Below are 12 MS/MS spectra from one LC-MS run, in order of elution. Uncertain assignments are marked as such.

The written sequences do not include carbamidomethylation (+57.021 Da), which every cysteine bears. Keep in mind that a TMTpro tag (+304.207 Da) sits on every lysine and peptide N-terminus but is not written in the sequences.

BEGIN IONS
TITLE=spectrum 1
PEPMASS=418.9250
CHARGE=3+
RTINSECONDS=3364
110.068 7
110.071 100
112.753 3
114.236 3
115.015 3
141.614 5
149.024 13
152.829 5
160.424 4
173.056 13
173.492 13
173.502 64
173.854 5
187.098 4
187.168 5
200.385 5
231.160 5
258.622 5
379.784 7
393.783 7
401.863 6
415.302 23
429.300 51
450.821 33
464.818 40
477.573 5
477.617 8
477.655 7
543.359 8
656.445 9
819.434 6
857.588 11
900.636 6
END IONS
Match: not identified

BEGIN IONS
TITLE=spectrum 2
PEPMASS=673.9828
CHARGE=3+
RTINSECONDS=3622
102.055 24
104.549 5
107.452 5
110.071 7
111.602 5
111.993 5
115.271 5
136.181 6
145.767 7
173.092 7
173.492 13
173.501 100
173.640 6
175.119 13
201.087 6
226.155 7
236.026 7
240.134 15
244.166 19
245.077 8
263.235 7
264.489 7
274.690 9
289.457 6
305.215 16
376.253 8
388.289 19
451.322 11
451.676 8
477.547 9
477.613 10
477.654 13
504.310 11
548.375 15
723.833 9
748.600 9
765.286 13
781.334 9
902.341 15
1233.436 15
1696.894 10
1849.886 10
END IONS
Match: AQLGISEDHCEGEDR 0.85
Precursor error: -1.1 ppm; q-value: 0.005
Assignments: 175.119 [y1], 765.286 [y6], 902.341 [y7], 451.676 [y7++], 1233.436 [y10], 376.253 [b1], 504.310 [b2], 102.055 [Imm-E], 110.071 [Imm-H], 305.215 [tag ion]

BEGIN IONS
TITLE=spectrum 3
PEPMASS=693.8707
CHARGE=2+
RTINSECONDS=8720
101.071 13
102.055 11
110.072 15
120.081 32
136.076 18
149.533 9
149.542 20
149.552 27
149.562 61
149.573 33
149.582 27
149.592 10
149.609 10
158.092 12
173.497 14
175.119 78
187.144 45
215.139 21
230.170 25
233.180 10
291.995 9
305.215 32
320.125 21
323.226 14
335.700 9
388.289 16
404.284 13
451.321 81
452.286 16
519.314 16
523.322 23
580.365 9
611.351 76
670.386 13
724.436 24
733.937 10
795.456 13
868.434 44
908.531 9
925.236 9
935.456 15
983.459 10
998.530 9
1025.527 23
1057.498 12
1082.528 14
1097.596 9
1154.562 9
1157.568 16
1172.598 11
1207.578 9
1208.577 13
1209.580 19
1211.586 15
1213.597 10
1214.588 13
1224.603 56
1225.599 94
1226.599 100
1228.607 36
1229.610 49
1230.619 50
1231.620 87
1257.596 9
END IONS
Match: VDLYLGCSR 0.70
Assignments: 175.119 [y1], 868.434 [y7], 983.459 [y8], 404.284 [b1], 519.314 [b2], 795.456 [b4], 908.531 [b5], 158.092 [y1-NH3], 136.076 [Imm-Y], 305.215 [tag ion]

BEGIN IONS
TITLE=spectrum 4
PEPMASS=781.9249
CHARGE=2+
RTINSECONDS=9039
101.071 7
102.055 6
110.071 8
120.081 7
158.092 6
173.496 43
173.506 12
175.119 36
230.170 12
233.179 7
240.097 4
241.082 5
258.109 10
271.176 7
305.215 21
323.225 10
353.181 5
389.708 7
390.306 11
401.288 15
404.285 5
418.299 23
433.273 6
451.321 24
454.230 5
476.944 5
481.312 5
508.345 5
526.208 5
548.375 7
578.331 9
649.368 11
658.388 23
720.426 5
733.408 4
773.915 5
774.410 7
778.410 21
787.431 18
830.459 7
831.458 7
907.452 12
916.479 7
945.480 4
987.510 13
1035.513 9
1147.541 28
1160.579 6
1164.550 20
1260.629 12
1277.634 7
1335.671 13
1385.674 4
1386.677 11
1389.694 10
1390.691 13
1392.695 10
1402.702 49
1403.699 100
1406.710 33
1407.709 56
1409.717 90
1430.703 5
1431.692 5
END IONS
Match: VVDDTACPLLR 0.60
Assignments: 175.119 [y1], 401.288 [y3], 830.459 [y7], 945.480 [y8], 404.285 [b1], 733.408 [b4], 158.092 [y1-NH3], 271.176 [y2-NH3], 481.312 [y4-NH3], 305.215 [tag ion], 831.458 [y7 13C]

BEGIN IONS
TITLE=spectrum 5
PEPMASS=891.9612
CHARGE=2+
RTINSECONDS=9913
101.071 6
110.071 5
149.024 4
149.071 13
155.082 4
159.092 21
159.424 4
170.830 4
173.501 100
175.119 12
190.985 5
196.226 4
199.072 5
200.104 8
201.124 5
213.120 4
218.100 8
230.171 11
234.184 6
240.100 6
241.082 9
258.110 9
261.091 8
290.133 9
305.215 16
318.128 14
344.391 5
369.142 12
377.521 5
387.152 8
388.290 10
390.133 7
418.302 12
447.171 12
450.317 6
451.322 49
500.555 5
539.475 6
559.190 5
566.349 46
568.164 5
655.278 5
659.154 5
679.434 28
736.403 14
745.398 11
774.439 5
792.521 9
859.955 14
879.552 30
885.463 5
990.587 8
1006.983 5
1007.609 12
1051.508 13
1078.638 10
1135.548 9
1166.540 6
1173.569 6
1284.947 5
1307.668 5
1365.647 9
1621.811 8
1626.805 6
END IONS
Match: unassigned

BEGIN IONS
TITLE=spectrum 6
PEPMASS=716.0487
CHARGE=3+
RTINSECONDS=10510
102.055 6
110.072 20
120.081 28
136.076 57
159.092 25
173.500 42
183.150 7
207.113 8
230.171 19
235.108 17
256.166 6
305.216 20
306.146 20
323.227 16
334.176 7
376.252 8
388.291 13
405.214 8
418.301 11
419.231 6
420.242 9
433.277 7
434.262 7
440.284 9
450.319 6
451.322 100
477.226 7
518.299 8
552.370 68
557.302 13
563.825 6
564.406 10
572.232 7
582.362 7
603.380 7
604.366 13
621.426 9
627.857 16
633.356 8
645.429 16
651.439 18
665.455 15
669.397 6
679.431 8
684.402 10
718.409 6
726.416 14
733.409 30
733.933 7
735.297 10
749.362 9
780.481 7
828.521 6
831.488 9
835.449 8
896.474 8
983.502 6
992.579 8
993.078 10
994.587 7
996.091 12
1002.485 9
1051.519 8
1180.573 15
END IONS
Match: ISQSDSEEWESLK 0.90
Precursor error: +7.3 ppm; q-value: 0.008
Assignments: 451.322 [y1], 564.406 [y2], 651.439 [y3], 780.481 [y4], 418.301 [b1], 835.449 [b5], 1051.519 [b7], 1180.573 [b8], 102.055 [Imm-E], 159.092 [Imm-W], 305.216 [tag ion]

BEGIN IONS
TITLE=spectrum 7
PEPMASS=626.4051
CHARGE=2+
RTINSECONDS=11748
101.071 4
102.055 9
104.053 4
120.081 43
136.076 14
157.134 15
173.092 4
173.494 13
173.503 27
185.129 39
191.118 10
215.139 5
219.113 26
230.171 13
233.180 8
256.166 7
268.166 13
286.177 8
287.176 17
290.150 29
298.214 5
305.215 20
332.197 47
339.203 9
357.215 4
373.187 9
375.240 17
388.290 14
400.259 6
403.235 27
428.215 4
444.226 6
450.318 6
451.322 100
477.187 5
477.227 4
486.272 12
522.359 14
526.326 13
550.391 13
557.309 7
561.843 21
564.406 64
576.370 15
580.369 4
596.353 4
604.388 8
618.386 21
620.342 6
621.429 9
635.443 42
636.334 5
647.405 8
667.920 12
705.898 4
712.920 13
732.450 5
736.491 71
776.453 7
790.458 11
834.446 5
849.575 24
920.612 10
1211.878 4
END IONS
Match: none found

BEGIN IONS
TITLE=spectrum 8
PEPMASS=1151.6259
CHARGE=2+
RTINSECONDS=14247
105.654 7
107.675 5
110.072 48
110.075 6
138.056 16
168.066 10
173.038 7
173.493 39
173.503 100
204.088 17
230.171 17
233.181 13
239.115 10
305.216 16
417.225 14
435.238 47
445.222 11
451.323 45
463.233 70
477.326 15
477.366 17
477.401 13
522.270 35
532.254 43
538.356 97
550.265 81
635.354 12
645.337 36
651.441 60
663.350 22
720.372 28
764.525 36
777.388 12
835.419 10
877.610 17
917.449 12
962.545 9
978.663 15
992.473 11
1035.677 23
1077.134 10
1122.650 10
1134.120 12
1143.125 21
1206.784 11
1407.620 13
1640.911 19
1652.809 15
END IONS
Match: no reliable match

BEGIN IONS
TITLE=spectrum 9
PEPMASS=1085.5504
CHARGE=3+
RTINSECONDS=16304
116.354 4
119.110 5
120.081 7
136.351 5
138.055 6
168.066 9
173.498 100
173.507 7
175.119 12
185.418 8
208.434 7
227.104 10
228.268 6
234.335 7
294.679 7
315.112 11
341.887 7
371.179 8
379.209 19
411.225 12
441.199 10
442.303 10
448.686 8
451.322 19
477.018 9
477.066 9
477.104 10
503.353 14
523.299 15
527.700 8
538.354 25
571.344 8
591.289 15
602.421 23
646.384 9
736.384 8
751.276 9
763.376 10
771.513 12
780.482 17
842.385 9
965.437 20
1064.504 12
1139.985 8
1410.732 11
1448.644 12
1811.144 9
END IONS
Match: TISTTATTEAEPEVDNLLVSDATPDGFR 0.90
Precursor error: +4.0 ppm; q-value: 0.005
Assignments: 175.119 [y1], 379.209 [y3], 591.289 [y5], 763.376 [y7], 965.437 [y9], 1064.504 [y10], 1410.732 [b11], 120.081 [Imm-F]

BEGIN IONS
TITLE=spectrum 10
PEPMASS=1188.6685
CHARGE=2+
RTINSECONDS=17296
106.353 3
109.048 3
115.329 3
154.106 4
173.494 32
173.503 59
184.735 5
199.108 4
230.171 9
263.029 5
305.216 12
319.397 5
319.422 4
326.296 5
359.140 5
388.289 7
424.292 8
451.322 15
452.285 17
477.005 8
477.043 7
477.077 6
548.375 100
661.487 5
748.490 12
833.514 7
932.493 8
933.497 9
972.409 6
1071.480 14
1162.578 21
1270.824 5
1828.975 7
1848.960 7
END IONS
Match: no peptide assigned

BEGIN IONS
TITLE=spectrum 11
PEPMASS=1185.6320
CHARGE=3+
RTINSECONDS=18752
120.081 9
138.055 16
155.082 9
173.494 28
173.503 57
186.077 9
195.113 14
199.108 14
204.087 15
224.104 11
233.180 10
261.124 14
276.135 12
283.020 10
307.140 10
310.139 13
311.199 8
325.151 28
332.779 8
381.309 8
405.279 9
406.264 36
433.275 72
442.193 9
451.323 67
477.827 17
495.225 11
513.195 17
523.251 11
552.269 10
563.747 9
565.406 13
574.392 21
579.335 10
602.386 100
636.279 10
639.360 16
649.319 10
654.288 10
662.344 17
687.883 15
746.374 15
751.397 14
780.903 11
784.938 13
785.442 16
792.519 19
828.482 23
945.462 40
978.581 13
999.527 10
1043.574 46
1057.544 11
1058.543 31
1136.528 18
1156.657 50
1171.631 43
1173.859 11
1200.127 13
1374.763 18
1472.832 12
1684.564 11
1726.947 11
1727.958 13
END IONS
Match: unidentified
Several fragments fit a peptide of similar m/z: TPVPETNIPGSTPTMPYFSGPVADDLIK [z=3] - 451.323 [y1], 602.386 [b3], 792.519 [y4], 828.482 [b5], 978.581 [y6], 1043.574 [b7], 1156.657 [b8]

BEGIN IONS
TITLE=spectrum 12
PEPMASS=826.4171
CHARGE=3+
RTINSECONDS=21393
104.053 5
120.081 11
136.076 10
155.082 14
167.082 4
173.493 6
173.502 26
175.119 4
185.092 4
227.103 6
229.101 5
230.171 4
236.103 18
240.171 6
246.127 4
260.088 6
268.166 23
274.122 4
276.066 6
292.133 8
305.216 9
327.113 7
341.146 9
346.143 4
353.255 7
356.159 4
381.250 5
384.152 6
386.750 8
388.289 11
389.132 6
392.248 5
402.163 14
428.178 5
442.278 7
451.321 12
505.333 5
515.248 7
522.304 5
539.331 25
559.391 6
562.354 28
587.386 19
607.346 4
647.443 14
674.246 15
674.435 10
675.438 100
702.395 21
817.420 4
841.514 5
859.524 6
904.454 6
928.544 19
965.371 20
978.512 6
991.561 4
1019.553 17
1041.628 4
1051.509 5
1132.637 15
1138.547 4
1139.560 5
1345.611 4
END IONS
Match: SLGLPSCIPGLLPENSMDCI 0.90
Precursor error: -1.7 ppm; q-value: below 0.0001
Assignments: 292.133 [y2], 965.371 [y8], 1345.611 [y12], 392.248 [b1], 505.333 [b2], 562.354 [b3], 675.438 [b4], 859.524 [b6], 1019.553 [b7], 1132.637 [b8], 274.122 [y2-H2O], 841.514 [b6-H2O], 647.443 [a4], 991.561 [a7], 268.166 [internal GLP], 341.146 [internal PEN], 381.250 [internal LGLP], 428.178 [internal PENS], 607.346 [internal PGLLPE], 674.246 [internal PENSMD], 104.053 [Imm-M], 305.216 [tag ion]

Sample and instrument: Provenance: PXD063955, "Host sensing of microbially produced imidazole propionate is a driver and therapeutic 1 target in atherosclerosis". This one is from Mus musculus. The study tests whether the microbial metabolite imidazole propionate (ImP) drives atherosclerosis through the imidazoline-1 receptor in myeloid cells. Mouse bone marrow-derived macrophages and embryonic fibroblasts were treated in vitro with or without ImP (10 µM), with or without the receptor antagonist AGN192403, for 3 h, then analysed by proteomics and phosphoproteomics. Protein digestion was performed with trypsin. Tandem mass spectra were obtained on Orbitrap Fusion by means of HCD fragmentation.